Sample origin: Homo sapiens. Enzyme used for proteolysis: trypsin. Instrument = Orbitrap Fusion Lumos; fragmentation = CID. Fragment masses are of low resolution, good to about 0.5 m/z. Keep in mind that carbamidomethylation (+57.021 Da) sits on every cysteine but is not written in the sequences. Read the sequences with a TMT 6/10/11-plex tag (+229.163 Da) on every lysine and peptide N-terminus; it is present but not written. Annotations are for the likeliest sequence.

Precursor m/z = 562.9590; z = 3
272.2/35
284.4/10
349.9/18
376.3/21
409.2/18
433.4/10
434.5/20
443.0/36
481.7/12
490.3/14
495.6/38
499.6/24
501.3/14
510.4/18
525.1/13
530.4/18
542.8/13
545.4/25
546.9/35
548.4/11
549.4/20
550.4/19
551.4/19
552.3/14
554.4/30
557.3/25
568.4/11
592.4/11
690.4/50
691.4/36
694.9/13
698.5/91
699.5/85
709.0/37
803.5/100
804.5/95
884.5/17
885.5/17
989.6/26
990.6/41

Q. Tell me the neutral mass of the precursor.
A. 1685.855 Da, which is the difference m/z − 1.00728 multiplied by 3.

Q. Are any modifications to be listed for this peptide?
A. No modification to report.

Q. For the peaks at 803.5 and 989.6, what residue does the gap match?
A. A difference of 186.1 is observed; it matches tryptophan (W), residue mass 186.1.

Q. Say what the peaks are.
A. 803.5 is b5 | 698.5 is y6 | 690.4 is b4 | 495.6 is b6²⁺ | 443.0 is y7²⁺ | 272.2 is y2 | 989.6 is b6 | 557.3 is p-H2O³⁺ | 499.6 is y8²⁺ | 376.3 is y9³⁺ | 549.4 is y5-H2O | 510.4 is y4 | 409.2 is y3 | 349.9 is y6²⁺ | 884.5 is y7 | 490.3 is b2 | 284.4 is y5²⁺

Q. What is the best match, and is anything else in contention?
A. PYAELWMGTHPR, high, 99%